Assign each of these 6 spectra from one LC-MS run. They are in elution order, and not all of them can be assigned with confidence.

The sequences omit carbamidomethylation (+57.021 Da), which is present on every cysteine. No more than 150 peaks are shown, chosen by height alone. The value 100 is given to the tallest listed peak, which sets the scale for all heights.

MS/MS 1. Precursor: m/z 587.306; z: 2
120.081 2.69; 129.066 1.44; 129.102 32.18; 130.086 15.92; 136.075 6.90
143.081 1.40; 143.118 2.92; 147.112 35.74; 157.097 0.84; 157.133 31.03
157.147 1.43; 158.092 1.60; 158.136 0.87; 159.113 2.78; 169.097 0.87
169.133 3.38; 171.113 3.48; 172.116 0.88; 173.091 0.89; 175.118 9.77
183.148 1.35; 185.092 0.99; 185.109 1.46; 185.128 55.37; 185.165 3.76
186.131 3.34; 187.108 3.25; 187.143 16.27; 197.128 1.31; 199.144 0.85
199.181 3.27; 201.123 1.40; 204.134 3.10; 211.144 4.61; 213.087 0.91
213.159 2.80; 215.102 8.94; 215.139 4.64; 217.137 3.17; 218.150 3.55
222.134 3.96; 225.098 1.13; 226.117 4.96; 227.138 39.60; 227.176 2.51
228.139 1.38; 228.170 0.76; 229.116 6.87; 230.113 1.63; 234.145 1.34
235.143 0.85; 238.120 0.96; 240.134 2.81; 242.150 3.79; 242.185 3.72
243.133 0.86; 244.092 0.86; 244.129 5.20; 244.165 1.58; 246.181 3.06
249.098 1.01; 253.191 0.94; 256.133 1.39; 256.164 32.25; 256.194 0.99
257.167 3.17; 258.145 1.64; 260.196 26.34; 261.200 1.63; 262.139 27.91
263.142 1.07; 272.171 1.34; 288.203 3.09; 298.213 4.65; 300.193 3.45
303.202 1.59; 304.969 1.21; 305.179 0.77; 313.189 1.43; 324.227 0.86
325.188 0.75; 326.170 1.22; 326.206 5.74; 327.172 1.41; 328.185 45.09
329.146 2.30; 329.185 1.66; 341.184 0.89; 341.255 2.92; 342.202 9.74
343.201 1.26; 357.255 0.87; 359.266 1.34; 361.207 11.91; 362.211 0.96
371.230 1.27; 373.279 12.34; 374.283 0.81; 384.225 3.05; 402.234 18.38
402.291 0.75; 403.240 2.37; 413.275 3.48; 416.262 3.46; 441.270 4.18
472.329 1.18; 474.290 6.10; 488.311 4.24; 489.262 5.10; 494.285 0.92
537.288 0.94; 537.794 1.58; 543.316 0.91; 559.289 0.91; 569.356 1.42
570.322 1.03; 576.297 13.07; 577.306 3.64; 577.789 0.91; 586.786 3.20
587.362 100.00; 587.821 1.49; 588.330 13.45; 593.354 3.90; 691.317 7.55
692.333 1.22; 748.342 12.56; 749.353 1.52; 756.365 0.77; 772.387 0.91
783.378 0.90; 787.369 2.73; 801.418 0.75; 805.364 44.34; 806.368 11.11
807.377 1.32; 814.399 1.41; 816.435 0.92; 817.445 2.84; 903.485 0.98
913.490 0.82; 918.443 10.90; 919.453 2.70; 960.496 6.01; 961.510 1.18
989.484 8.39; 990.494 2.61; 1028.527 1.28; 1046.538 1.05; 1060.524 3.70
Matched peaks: -
Candidate: unassigned

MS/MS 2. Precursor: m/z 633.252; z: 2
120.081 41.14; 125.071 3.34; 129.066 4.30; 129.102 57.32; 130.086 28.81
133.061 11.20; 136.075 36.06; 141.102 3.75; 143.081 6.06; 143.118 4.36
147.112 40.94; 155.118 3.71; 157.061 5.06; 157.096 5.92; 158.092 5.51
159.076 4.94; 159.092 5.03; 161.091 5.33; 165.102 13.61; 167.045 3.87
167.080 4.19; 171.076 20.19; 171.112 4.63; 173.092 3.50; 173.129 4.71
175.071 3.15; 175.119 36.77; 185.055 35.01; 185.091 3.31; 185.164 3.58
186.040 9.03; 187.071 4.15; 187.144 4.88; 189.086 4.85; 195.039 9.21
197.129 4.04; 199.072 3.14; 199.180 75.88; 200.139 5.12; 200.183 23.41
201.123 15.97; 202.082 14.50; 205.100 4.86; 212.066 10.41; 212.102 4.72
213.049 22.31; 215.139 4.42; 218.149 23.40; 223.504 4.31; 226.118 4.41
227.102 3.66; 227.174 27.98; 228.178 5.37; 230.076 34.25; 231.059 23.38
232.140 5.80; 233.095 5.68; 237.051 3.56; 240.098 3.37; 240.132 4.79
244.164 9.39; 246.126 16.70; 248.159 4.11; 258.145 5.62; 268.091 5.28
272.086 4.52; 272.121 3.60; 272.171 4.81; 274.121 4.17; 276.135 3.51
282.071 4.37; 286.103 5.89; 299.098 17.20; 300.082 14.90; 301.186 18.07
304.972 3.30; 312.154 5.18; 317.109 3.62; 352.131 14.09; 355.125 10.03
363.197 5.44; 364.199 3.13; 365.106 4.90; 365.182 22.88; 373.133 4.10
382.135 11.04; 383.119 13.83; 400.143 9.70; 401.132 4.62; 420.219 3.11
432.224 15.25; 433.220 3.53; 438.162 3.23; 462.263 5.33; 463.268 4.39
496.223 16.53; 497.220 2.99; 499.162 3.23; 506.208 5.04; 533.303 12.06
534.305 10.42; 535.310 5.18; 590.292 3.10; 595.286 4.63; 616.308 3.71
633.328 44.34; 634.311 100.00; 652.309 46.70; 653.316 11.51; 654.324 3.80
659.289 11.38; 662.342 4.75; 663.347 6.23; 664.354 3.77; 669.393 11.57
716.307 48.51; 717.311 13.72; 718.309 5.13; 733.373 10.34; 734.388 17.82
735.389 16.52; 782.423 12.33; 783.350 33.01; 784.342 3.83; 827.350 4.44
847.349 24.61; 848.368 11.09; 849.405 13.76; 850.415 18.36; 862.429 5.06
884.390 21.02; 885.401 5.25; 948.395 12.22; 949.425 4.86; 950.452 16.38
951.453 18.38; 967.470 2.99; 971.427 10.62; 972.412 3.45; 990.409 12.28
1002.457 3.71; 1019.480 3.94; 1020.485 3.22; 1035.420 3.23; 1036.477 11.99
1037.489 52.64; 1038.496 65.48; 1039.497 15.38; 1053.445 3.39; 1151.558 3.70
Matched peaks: -
Candidate: unidentified
Part of the spectrum fits: DNSTMGYMM(+15.99)AK, 2+, precursor 632.75. Ions: y1 147.11, y2 218.15, b2 230.08, b3 317.11, y4 496.22, y5 659.29, y6 716.31, y7 847.35, y8 948.40

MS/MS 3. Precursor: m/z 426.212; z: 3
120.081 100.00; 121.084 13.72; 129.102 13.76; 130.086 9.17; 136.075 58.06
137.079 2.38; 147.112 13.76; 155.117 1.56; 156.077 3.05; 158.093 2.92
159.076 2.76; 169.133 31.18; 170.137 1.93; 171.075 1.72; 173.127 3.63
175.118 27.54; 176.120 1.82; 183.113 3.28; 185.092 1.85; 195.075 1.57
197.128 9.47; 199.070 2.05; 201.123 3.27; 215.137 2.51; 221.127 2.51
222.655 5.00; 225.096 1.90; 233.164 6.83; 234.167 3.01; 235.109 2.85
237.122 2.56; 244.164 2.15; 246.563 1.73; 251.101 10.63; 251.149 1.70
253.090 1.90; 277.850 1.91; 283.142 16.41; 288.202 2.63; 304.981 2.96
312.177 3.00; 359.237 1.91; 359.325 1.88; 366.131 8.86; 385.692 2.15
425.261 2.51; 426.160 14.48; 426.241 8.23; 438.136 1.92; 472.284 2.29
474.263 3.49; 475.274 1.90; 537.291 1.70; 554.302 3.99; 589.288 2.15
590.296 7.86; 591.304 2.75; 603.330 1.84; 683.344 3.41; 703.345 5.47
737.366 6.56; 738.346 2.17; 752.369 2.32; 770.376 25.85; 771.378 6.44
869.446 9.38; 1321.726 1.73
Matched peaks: {"175.12": "y1 +R", "312.18": "y2 +H", "554.30": "y4 +EL", "683.34": "y5 +E", "770.38": "y6 +S", "385.69": "y6(2+)", "869.45": "y7 +V", "158.09": "y1-NH3", "752.37": "y6-H2O", "283.14": "a2", "169.13": "int PV-CO", "197.13": "int PV", "251.15": "int LH", "120.08": "imm. F", "136.08": "imm. Y", "121.08": "imm. F M+1", "137.08": "imm. Y M+1", "170.14": "int PV-CO M+1", "176.12": "y1 M+1", "771.38": "y6 M+1"}
Candidate: FYPVSEELHR [0.85]
Bond coverage: 6 of 9
Species: Mus musculus
Order not fixed by the main ion series: F1-P3, E7-L8

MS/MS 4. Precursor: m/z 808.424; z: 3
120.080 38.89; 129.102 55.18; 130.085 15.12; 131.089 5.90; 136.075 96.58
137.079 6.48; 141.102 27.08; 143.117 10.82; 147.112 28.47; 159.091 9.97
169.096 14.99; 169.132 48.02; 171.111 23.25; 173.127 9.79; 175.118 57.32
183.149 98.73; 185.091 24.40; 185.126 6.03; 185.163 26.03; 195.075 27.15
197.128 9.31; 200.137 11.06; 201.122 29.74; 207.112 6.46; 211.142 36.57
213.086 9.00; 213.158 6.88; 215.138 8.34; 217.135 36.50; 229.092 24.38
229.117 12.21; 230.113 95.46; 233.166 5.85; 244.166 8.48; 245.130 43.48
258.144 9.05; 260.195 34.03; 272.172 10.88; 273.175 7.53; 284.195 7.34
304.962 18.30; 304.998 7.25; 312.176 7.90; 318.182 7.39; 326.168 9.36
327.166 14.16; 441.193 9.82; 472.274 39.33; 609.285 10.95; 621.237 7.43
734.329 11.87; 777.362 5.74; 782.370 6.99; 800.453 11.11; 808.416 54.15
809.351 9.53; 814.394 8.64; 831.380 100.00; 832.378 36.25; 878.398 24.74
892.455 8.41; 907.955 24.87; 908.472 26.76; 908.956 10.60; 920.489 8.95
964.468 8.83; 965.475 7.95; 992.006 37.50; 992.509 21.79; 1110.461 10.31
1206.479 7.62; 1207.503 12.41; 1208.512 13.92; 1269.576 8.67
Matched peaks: -
Candidate: no peptide assigned

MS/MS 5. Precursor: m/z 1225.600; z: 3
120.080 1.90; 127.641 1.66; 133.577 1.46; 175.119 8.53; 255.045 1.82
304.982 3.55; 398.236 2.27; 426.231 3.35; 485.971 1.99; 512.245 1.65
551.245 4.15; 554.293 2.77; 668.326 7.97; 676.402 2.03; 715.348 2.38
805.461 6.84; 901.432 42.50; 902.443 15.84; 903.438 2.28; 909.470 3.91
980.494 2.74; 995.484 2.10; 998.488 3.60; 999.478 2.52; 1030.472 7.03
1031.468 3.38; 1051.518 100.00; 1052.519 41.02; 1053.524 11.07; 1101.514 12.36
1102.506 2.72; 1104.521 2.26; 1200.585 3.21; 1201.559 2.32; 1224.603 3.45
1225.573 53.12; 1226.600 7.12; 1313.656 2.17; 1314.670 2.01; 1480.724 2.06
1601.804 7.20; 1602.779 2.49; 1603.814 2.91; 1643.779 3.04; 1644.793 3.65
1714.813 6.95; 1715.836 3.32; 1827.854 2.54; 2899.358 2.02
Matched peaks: -
Candidate: no confident match

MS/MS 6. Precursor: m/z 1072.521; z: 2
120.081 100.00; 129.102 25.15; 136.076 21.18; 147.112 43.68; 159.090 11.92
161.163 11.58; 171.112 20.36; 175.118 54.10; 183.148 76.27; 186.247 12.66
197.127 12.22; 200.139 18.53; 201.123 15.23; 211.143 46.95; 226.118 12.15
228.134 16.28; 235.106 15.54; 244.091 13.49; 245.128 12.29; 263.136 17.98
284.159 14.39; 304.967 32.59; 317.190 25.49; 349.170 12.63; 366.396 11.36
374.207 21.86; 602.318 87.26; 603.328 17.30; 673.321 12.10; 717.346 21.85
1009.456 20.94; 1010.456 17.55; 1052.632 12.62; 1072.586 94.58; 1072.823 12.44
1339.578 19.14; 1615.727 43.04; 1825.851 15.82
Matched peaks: -
Candidate: no peptide assigned

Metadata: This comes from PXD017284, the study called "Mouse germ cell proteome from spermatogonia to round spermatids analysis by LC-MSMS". The sample material stems from Mus musculus. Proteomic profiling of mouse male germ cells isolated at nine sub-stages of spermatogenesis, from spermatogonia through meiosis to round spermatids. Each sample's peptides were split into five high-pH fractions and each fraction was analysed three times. Sample conditions: material: male germ cells; fraction: fraction 1. Protease for the digest: trypsin. Instrument used: Q Exactive HF. Fragmentation used: HCD.